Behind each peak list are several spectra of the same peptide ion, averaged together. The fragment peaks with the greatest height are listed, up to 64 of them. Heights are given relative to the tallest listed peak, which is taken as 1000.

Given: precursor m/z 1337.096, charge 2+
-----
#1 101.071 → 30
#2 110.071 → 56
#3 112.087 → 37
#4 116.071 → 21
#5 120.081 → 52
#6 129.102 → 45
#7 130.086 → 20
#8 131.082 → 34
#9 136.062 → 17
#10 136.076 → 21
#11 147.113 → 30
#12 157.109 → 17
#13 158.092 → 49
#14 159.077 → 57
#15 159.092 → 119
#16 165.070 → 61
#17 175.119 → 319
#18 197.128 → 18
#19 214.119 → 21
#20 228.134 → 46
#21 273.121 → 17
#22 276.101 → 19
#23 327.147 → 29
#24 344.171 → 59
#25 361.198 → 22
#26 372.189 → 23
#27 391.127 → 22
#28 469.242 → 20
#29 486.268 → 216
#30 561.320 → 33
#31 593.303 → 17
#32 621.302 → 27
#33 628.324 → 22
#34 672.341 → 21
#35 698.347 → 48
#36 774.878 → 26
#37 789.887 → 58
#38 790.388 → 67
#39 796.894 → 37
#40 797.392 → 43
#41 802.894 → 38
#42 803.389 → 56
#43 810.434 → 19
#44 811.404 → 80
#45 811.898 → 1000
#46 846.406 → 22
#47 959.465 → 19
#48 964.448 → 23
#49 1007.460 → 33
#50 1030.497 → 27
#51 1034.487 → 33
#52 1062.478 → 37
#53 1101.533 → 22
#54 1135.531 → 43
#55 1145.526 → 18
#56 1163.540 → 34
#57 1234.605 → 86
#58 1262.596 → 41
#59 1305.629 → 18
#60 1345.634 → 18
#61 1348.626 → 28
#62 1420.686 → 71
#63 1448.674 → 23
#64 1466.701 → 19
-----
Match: DEVDRTVTHM[Oxidation]QDEAANFPDPVDR (0.90)
Calculated monoisotopic mass: 2672.1773 Da
Protein: RNA polymerase-binding transcription factor DksA (dksA, P0ABS1)
Protein positions: 53-75
Species: Escherichia coli
Order taken from the database: D1-E13, N16-F17, P18-D19, P20-D22
Labelled peaks: y1+ 175.119 | y4+ 486.268 | H immonium 110.071 | F immonium 120.081 | y1-NH3+ 158.092 | y6+ 698.347 | R-NH3 immonium 112.087 | Q immonium 101.071 | y9+ 1030.497 | y3-NH3+ 372.189 | y10+ 1101.533 | internal-M[Oxidation]QD 391.127 | y4-NH3+ 469.242 | y8+ 959.465 | y2-NH3+ 273.121 | y1-H2O+ 157.109

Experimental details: Species sampled: Escherichia coli. The method of fragmentation was HCD.